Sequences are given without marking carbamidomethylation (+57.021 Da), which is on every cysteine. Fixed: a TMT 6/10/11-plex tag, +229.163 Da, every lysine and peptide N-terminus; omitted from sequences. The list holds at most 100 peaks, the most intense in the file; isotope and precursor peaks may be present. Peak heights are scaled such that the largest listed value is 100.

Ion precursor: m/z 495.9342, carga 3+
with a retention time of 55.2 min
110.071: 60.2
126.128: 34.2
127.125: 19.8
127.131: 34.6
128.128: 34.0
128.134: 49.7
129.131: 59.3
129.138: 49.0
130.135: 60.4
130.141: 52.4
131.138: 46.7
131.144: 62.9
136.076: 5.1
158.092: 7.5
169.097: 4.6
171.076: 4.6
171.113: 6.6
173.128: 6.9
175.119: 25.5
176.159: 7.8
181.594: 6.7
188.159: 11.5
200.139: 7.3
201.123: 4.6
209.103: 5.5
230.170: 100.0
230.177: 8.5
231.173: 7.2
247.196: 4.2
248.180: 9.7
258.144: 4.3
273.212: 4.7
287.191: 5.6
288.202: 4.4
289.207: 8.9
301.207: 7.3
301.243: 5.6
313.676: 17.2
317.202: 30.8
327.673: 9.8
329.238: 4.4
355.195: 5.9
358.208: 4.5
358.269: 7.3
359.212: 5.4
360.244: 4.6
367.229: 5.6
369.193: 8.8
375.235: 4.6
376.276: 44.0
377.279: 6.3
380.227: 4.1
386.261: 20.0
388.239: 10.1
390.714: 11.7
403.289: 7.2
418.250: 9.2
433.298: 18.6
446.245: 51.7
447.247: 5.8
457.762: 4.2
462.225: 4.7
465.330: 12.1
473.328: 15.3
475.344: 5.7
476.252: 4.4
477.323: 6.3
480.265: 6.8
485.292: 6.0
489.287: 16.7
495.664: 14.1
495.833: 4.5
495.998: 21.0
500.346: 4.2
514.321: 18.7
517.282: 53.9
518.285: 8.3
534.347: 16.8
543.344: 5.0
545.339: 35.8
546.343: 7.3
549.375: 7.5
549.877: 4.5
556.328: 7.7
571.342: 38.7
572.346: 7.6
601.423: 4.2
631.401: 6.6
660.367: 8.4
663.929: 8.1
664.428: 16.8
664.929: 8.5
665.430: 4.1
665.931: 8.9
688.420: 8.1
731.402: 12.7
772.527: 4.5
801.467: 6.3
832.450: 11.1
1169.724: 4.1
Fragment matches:
- 175.119: y1 +R
- 288.202: y2 +I
- 375.235: y3 +S
- 545.339: y5 +GI
- 660.367: y6 +D
- 731.402: y7 +A
- 832.450: y8 +T
- 317.202: b1 +S
- 446.245: b2 +E
- 517.282: b3 +A
- 327.673: b4^2 +H
- 158.092: y1-NH3
- 358.208: y3-NH3
- 476.252: y9-H2O^2
- 369.193: b5-H2O^2
- 462.225: b7-H2O^2
- 289.207: a1
- 418.250: a2
- 489.287: a3
- 258.144: internal GIS
- 110.071: imm H
- 230.170: whole tag
- 126.128: tag reporter
- 127.125: tag reporter
- 127.131: tag reporter
- 128.128: tag reporter
- 128.134: tag reporter
- 129.131: tag reporter
- 129.138: tag reporter
- 130.135: tag reporter
- 130.141: tag reporter
- 131.138: tag reporter
- 131.144: tag reporter
- 231.173: whole tag iso1
- 447.247: b2 iso1
- 518.285: b3 iso1
- 546.343: y5 iso1
Top hit: SEAHTADGISIR (confident)
Mods: only the fixed ones | Precursor error: +1.5 ppm | Intensity explained: 64% | Bonds covered: 10 of 11 | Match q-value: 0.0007

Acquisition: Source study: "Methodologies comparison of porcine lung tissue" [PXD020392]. This sample is of Sus scrofa domesticus origin. Sample details: material: lung tissue; tmt mix: control and hydrogen sulfide inhalation lung samples; fraction: fraction 4. The digestion used trypsin. The peptide ions were fragmented by HCD; the mass spectrometer was Orbitrap Fusion Lumos.